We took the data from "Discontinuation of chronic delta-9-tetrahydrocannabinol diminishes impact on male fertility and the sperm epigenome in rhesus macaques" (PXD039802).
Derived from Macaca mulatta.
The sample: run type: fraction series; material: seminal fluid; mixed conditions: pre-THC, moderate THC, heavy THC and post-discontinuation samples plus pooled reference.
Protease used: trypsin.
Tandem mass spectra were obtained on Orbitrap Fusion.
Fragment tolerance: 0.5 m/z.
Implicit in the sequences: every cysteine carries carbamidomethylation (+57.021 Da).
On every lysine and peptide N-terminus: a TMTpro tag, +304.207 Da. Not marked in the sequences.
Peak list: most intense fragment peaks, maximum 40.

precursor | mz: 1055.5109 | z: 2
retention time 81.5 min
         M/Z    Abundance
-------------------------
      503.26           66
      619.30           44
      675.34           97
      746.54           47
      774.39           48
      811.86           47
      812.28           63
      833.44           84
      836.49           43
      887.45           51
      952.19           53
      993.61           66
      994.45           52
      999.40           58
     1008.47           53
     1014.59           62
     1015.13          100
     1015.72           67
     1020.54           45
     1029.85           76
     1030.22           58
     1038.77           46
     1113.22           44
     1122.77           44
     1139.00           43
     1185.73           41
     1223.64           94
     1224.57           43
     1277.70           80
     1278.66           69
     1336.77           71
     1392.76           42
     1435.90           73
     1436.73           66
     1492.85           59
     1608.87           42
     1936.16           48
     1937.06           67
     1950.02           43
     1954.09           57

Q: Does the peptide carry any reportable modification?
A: No, there is none to report.

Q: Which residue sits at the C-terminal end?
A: Arginine (R)

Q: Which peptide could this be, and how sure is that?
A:
1. ANEVDCMVLVGDVNDR | confident, 99%

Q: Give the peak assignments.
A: 503.26 is y4, 619.30 is b3, 675.34 is y6, 746.54 is y13 2+, 774.39 is y7, 833.44 is b5, 887.45 is y8, 993.61 is b6, 994.45 is b6 isotope, 1223.64 is b8, 1224.57 is b8 isotope, 1277.70 is y11, 1278.66 is y11 isotope, 1336.77 is b9, 1392.76 is y12, 1435.90 is b10, 1436.73 is b10 isotope, 1492.85 is b11

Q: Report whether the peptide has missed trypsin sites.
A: Zero missed sites.

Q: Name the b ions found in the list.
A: b3, b5, b6, b8, b9, b10 and b11.

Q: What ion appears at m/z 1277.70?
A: m/z 1277.70 is due to y11, that is, the last 11 residues (CMVLVGDVNDR), charge 1+.